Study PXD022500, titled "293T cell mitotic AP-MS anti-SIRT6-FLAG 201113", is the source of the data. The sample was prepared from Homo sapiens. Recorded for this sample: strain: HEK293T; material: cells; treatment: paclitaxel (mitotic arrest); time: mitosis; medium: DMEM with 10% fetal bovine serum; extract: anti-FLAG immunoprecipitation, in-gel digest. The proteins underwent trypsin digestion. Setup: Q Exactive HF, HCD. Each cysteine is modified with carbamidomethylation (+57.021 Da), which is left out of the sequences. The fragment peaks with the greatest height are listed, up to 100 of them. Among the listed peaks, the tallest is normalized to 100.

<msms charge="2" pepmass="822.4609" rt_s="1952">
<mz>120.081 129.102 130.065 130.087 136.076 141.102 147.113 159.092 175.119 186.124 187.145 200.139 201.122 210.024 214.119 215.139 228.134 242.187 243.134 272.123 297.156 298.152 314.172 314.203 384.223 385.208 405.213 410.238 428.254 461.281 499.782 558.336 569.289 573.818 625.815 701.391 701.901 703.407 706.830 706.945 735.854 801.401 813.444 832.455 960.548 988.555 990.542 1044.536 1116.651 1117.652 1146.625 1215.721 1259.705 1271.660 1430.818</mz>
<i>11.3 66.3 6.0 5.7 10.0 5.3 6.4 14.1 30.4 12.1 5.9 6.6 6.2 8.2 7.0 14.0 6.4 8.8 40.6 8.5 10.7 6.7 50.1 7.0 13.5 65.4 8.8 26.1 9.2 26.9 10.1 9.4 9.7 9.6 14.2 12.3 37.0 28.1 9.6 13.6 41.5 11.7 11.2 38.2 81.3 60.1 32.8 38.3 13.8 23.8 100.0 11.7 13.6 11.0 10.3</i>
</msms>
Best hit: IEAAIWKEIEASKR
Estimated probability: 99%
Molecular formula: C74H122N20O22
Intensity explained: 47%
Cleavages seen: 9 of 13
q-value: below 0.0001
Measured neutral mass: 1642.907 Da
Assigned peaks:
159.092 imm W
175.119 y1
215.139 a2
243.134 b2
272.123 internal-EAA
314.172 b3
385.208 b4
461.281 y4
573.818 y9(2+)
701.391 y12(2+)
703.407 y6
813.444 prec-18(2+)
832.455 y7
960.548 y8
1146.625 y9
1259.705 y10